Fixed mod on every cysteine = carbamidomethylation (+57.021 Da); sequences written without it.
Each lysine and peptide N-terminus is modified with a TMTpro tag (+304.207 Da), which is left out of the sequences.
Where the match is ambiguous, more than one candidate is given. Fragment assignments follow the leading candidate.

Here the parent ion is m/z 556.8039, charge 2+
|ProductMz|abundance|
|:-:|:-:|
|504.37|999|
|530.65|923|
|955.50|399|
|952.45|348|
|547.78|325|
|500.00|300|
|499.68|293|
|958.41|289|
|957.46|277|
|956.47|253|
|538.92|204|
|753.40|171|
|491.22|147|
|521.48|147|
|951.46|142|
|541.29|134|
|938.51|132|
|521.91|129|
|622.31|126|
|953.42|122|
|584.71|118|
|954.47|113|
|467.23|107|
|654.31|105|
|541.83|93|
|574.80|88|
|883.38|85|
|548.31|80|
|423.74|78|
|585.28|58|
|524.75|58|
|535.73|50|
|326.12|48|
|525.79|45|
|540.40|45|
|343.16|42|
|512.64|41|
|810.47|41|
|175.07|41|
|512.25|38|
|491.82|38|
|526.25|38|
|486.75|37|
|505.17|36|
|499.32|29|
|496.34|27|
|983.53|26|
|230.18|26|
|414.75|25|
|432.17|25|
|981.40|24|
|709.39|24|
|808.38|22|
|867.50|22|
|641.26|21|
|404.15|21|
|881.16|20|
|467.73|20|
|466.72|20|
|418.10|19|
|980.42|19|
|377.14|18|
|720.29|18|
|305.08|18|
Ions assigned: 547.78 precursor-H2O 2+; 753.40 b(4); 491.22 b(2); 938.51 b(6); 622.31 y(5); 654.31 b(3); 343.16 y(3)-NH3; 810.47 b(5); 175.07 y(1); 230.18 y(4) 2+
Leading candidate: GEYVGQR
Conf.: 0.90
Other candidates: none
Modified residues: only the fixed ones
Molecular formula: C42[13C]7H78N12[15N]2O15
Error: -1.3 ppm
Cleavages seen: 5 of 6
Measured neutral mass: 1111.593 Da

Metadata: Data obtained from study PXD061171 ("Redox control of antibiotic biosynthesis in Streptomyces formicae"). Sample organism: Streptomyces formicae. The sample: material: whole-cell biomass; medium: SFM agar; time: 5 days growth. Digested with trypsin. How were the spectra acquired? On Orbitrap Eclipse, using CID. Fragment masses are of low resolution, good to about 0.5 m/z.